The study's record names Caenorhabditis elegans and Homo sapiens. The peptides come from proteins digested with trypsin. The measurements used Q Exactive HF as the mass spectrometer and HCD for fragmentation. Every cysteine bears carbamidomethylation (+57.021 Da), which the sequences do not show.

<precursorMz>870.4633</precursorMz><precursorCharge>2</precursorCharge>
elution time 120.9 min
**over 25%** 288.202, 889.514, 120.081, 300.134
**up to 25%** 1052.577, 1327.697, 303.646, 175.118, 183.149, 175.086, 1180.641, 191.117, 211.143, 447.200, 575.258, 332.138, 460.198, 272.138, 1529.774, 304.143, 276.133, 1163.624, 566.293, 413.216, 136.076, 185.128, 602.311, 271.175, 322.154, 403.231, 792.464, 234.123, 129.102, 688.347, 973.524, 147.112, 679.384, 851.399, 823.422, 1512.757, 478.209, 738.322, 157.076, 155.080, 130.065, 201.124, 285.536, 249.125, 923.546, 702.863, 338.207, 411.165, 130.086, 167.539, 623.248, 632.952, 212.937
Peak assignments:
ion	m/z
immonium F	120.081
immonium Y	136.076
y1	175.118
a2	183.149
b2	211.143
y2-NH3	271.175
internal PW[+15.9949]-CO	272.138
internal FQ	276.133
y2	288.202
internal PW[+15.9949]	300.134
y3	403.231
b3	413.216
internal PW[+15.9949]F	447.200
internal W[+15.9949]FQ	478.209
y4	566.293
internal PW[+15.9949]FQ	575.258
y5	679.384
b5	688.347
internal PW[+15.9949]FQY	738.322
y6	792.464
b6	851.399
y7	889.514
y8	1052.577
y9-NH3	1163.624
y9	1180.641
y10	1327.697
y11-NH3	1512.757
y11	1529.774
Shortlist:
1. IPW[+15.9949]FQYPIIYDIR [good, 90%]
Mods: oxidation on W3
Formula: C87H122N18O20
Explained intensity: 74%
Bond coverage: 11 of 12
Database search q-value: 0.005
Observed mass: 1738.912 Da
Order not shown by the fragments: I1-P2